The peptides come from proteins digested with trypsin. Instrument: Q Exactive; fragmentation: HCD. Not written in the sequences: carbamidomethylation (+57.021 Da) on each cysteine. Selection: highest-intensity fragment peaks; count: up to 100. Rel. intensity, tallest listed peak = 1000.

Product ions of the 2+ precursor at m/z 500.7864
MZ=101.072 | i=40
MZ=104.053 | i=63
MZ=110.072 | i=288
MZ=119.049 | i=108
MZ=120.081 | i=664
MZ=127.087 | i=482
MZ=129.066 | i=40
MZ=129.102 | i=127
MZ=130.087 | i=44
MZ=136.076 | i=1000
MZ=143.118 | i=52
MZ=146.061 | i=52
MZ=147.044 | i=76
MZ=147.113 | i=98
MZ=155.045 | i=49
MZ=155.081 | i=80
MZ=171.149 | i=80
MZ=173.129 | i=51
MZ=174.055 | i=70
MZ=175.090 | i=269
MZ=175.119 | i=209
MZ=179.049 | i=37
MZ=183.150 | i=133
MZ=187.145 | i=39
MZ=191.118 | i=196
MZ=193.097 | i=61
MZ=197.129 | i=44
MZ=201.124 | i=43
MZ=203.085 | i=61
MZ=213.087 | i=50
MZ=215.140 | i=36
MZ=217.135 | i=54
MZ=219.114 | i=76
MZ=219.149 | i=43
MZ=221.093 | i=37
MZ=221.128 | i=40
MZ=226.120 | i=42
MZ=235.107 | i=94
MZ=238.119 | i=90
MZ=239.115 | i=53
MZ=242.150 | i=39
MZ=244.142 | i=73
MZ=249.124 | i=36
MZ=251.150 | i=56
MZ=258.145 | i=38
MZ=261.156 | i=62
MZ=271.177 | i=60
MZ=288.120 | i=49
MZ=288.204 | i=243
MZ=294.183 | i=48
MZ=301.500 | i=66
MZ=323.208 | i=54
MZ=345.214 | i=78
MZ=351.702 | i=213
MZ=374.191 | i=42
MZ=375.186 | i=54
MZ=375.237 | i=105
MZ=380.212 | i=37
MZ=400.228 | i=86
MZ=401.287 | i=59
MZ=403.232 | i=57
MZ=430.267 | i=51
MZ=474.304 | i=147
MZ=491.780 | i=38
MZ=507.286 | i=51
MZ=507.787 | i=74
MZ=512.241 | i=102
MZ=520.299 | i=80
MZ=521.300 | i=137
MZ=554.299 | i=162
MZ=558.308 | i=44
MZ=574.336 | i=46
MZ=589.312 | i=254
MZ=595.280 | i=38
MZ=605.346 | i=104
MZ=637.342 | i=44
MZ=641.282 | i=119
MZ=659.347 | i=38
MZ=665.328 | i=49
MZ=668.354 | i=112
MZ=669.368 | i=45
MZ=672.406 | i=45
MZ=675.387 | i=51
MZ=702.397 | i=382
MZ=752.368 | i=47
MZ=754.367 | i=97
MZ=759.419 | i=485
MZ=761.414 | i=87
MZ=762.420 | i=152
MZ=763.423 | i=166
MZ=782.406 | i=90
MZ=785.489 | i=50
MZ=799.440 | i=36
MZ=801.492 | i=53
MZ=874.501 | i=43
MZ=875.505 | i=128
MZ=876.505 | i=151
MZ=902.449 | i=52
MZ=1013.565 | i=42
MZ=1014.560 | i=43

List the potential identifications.
AGLGPMVSIR [high]

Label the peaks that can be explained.
* 101.072 = a2
* 104.053 = immonium M
* 129.066 = b2
* 175.119 = y1
* 242.150 = b3
* 271.177 = y2-NH3
* 288.204 = y2
* 351.702 = y6++
* 375.237 = y3
* 380.212 = y7++
* 474.304 = y4
* 491.780 = precursor-H2O++
* 605.346 = y5
* 702.397 = y6
* 759.419 = y7

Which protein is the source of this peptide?
Lysine-specific demethylase 3A (KDM3A, Q5ZIX8, Gallus gallus), residues 118 to 127.

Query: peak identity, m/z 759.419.
The ion y7 gives the peak at m/z 759.419; it corresponds to the last 7 residues (GPMVSIR), charge 1+.

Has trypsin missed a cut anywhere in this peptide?
There are none.

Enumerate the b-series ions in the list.
b2 and b3.